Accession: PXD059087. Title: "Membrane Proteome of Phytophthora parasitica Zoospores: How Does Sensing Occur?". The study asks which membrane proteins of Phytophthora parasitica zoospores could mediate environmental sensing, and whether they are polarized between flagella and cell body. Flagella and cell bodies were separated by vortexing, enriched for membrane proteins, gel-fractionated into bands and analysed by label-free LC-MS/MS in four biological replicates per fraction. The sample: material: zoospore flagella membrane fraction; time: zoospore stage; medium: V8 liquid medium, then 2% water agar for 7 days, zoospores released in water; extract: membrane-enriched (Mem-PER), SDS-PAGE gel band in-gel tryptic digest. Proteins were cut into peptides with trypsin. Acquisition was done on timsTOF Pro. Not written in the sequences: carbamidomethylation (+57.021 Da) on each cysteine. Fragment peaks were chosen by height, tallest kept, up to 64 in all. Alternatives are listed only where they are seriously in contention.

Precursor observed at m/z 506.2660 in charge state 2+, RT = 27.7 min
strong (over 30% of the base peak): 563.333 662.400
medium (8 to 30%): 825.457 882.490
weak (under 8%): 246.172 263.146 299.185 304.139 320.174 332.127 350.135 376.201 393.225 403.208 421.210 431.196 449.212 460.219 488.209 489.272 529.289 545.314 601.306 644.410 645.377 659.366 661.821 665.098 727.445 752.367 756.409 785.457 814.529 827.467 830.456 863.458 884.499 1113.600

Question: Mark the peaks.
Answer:
- b3-H2O, 332.127
- b3, 350.135
- y3-NH3, 376.201
- y3, 393.225
- a4, 421.210
- b4-H2O, 431.196
- b4, 449.212
- b5-H2O, 488.209
- y5, 563.333
- b6-H2O, 601.306
- y6-NH3, 645.377
- y6, 662.400
- y7, 825.457
- y8, 882.490

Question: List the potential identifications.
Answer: EGYVGLFAR
Confidence: almost certain

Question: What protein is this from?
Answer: Cilia- and flagella-associated protein 206 (L914_15817, W2MMV8), residues 72 to 80; number of other genes with the same peptide: 4.

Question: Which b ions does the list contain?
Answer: b3 and b4.